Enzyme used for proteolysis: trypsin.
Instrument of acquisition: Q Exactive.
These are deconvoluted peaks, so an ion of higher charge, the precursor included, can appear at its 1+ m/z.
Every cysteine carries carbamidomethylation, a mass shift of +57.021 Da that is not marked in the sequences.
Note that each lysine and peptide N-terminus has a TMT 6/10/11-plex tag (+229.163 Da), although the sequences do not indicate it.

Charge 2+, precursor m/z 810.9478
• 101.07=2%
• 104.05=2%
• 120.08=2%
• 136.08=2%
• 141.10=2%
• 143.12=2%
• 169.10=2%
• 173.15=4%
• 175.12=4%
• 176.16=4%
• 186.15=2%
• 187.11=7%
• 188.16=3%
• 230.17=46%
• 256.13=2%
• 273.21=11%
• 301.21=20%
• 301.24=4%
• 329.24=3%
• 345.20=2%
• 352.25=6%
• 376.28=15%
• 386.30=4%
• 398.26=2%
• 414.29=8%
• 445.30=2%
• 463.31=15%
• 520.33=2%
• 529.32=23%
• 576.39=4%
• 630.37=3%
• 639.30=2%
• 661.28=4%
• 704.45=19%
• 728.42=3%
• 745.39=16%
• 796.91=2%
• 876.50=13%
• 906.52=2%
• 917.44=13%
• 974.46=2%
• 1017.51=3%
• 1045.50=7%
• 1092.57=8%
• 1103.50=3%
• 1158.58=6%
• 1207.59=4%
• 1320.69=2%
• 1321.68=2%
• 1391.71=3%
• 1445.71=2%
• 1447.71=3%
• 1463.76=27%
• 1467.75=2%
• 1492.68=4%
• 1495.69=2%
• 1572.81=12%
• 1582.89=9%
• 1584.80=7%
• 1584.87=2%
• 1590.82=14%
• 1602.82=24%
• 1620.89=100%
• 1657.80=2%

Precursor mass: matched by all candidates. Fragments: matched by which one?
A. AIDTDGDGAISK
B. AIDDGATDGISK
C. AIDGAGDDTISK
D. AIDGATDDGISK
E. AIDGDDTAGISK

Answer: A
Matched b and y ions by option: 17 for A, 11 for B, 11 for C, 11 for D and 13 for E.

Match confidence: almost certain
Peak identities: 1620.89 = p; 230.17 = tag ion; 529.32 = b3; 301.21 = b1; 704.45 = y5; 745.39 = b5; 376.28 = y1; 463.31 = y2; 917.44 = b7; 876.50 = y7; 273.21 = a1; 1092.57 = y9; 414.29 = b2; 1045.50 = b9; 1158.58 = b10; 386.30 = a2; 1207.59 = y10; 576.39 = y3; 630.37 = b4; 1017.51 = a9; 974.46 = b8; 445.30 = y2-H2O; 1321.68 = y11 M+1; 1320.69 = y11